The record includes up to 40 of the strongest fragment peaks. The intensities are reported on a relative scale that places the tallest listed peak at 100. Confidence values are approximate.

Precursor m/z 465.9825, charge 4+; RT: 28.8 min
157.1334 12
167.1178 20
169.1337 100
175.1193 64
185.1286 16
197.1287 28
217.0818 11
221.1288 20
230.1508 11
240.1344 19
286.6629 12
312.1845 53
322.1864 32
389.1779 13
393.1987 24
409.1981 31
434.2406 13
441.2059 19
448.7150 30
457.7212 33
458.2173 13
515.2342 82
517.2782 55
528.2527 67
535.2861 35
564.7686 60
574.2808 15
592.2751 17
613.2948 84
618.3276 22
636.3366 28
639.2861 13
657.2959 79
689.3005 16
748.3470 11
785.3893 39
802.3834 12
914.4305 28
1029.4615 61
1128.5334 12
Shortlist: {"KTFGTTPVDEKESEHR": "high"}
Modified residues: none; Molecular formula: C79H125N23O29; Share of listed intensity explained: 77%; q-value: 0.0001; Order not fixed by the main ion series: K1-T2, F3-G4, S13-H15
Fragment matches: {"y1": 175.1193, "y4": 528.2527, "y5": 657.2959, "y6": 785.3893, "y6^2+": 393.1987, "y7": 914.4305, "y7^2+": 457.7212, "y8": 1029.4615, "y8^2+": 515.2342, "y9": 1128.5334, "y9^2+": 564.7686, "y10^2+": 613.2948, "y10^3+": 409.1981, "b2": 230.1508, "b4": 434.2406, "b5": 535.2861, "b6": 636.3366, "y5-H2O": 639.2861, "y7-H2O^2+": 448.7150, "b5-H2O": 517.2782, "b6-H2O": 618.3276, "PV-CO internal": 169.1337, "PV internal": 197.1287, "ES internal": 217.0818}

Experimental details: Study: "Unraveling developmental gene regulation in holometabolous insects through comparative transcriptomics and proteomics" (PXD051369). Sample from Bombyx mori. Recorded for this sample: material: whole animal; time: egg, freshly laid (white); stage: egg. Peptides were produced with trypsin as the protease. Peptides were fragmented with HCD and the spectra were recorded on Orbitrap Exploris 480.